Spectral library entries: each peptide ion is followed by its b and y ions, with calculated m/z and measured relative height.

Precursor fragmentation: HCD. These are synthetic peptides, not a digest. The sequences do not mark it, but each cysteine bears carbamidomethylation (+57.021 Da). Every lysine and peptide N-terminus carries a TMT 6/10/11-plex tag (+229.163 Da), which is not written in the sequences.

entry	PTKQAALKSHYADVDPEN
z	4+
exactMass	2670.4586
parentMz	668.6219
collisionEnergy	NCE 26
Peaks
133.061  12 y1
359.156  23 y3
474.183  3 y4
584.036  5 b10^3
638.391  6 b11^3
662.070  5 b12^3
700.412  13 b13^3
733.435  15 b14^3
771.777  100 b15^3
804.128  2 b16^3
847.142  11 b17^3

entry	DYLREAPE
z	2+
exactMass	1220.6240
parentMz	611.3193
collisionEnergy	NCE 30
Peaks
245.113  100 y2
316.150  7 y3
345.197  34 b1
389.226  32 b4^2
453.748  45 b5^2
489.266  64 b6^2
508.260  8 b2
537.793  31 b7^2
601.294  4 y5
621.345  12 b3
877.441  28 y7
977.525  6 b6

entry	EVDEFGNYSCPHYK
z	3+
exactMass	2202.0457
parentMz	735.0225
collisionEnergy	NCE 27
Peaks
338.703  29 y3^2
376.276  43 y1
387.229  100 y4^2
467.244  14 y5^2
510.760  29 y6^2
539.339  71 y2
573.308  29 b3
676.398  29 y3
702.351  29 b4
773.451  100 y4
832.864  14 b12^2
849.419  14 b5
1020.484  43 b7

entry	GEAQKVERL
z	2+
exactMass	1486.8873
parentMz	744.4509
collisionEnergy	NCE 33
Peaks
287.192  7 b1
288.203  46 y2
416.234  23 b2
417.246  9 y3
487.271  6 b3
516.314  5 y4
536.332  7 b6^2
536.837  31 y7^2
600.853  11 b7^2
601.359  7 y8^2
615.330  7 b4
678.904  100 b8^2
873.572  7 y5
972.588  5 b5
1001.630  4 y6
1071.656  4 b6
1072.668  17 y7
1200.699  22 b7

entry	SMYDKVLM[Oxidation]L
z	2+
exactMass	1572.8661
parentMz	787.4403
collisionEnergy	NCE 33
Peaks
279.137  4 y2
317.202  13 b1
392.221  3 y3
448.243  11 b2
542.299  19 b5^2
591.833  59 b6^2
611.306  6 b3
648.375  100 b7^2
721.893  39 b8^2
726.333  50 b4
848.548  16 y5
963.575  2 y6
1083.591  3 b5
1126.638  2 y7
1182.659  3 b6
1257.678  3 y8
1295.743  3 b7

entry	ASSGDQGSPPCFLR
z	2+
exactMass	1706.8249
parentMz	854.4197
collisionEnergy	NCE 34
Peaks
175.119  44 y1
288.203  3 y2
301.207  33 b1
388.239  20 b2
435.271  4 y3
475.271  12 b3
532.293  4 b4
647.320  100 b5
692.355  10 y5
775.378  18 b6
789.408  61 y6
832.400  27 b7
876.440  8 y7
919.432  90 b8
933.461  18 y8
1061.520  92 y9
1176.547  10 y10
1233.568  12 y11
1273.568  7 b11
1320.600  15 y12
1407.632  32 y13
1420.636  3 b12
1533.720  11 b13

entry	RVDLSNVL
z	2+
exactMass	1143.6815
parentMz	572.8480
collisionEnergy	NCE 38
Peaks
132.102  6 y1
231.170  7 y2
357.229  4 b4^2
386.271  2 b1
400.745  11 b5^2
457.766  100 b6^2
507.301  21 b7^2
600.367  8 b3
713.451  1 b4
800.483  4 b5
914.526  23 b6
1013.594  1 b7

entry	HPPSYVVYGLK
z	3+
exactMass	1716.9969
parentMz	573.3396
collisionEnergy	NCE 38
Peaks
232.645  4 b2^2
281.171  2 b3^2
324.687  50 b4^2
355.226  2 y4^2
367.229  81 b1
376.276  54 y1
406.219  100 b5^2
455.753  54 b6^2
464.282  6 b2
489.360  24 y2
505.287  5 b7^2
546.381  81 y3
648.367  6 b4
676.395  1 y10^2
709.445  51 y4
808.513  15 y5
811.430  17 b5
907.581  2 y6
910.498  9 b6
1009.567  3 b7

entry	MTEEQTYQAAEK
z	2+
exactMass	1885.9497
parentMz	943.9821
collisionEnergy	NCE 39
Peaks
361.211  67 b1
376.276  100 y1
462.258  35 b2
505.318  56 y2
576.355  60 y3
591.301  52 b3
647.393  53 y4
720.344  62 b4
775.451  22 y5
848.402  58 b5
938.514  25 y6
949.450  37 b6
1039.562  22 y7
1112.513  20 b7
1167.621  6 y8
1240.572  20 b8
1296.663  8 y9
1311.609  13 b9